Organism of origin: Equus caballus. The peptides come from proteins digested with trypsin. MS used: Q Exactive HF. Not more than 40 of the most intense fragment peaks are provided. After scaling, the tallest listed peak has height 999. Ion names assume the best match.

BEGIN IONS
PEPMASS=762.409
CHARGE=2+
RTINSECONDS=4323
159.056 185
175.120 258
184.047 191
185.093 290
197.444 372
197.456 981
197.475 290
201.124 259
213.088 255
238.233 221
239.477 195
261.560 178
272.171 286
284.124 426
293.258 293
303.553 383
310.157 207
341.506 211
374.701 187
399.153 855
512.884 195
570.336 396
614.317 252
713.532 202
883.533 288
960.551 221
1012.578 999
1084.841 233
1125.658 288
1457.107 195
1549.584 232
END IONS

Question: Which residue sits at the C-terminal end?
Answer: The residue is arginine (R).

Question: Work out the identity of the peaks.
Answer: {"y1 +R": 175.12, "y2 +P": 272.17, "y5 +ALN": 570.34, "y8 +SIL": 883.53, "y9 +E": 1012.58, "y10 +I": 1125.66, "b2 +DP": 213.09, "b3 +A": 284.12, "b4 +D": 399.15, "a2": 185.09, "internal SI": 201.12}

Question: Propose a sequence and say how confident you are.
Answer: DPADIESILALNPR (prob. 0.99)

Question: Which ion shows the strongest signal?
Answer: That's y9 at m/z 1012.578, in other words the last 9 residues (ESILALNPR), charge 1+.